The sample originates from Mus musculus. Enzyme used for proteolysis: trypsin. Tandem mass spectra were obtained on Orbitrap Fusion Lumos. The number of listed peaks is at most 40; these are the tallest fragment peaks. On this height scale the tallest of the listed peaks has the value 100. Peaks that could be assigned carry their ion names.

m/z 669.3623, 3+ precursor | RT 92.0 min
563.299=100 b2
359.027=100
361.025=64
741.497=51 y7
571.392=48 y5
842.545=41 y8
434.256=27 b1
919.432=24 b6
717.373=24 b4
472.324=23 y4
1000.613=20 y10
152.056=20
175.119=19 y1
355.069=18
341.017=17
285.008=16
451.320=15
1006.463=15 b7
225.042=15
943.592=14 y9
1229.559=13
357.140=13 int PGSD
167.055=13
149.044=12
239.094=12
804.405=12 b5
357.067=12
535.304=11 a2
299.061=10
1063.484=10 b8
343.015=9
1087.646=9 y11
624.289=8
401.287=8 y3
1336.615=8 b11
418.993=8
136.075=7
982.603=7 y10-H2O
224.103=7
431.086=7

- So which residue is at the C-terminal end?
  R = arginine.

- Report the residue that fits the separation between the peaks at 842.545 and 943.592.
  Peak-to-peak difference 101.047; matches threonine (T), residue mass 101.048.

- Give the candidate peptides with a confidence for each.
  1) (+304.21)-EEPGSDSGTTAVVALIR (99%)

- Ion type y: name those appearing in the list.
  y1, y3, y4, y5, y7, y8, y9, y10 and y11.

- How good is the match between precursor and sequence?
  The calculated m/z comes out at 669.3624, for an error of -0.1 ppm.